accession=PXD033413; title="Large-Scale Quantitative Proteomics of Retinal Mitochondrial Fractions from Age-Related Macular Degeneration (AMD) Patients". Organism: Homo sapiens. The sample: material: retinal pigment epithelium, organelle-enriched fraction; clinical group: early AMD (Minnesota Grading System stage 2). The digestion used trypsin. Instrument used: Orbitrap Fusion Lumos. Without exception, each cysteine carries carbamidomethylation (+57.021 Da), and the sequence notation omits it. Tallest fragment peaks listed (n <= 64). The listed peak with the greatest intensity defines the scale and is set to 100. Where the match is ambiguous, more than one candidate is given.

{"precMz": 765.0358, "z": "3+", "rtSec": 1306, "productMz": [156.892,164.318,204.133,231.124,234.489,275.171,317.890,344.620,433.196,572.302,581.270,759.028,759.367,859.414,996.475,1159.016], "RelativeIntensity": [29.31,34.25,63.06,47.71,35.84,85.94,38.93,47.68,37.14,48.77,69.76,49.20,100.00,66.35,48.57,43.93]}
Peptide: EGKHEPVQPSAHHSAEPAEAGK
Certainty: 0.90
Modified residues: none
Formula: C97H149N31O34
Calculated monoisotopic mass: 2292.0883 Da
Backbone bonds with an ion: 6 of 21
Species: Homo sapiens
Identified fragments: 204.133 = y2; 275.171 = y3; 433.196 = internal-SAHH; 572.302 = y6; 581.270 = b5; 759.028 = p-H2O+++; 759.367 = p-NH3+++; 859.414 = y9; 996.475 = y10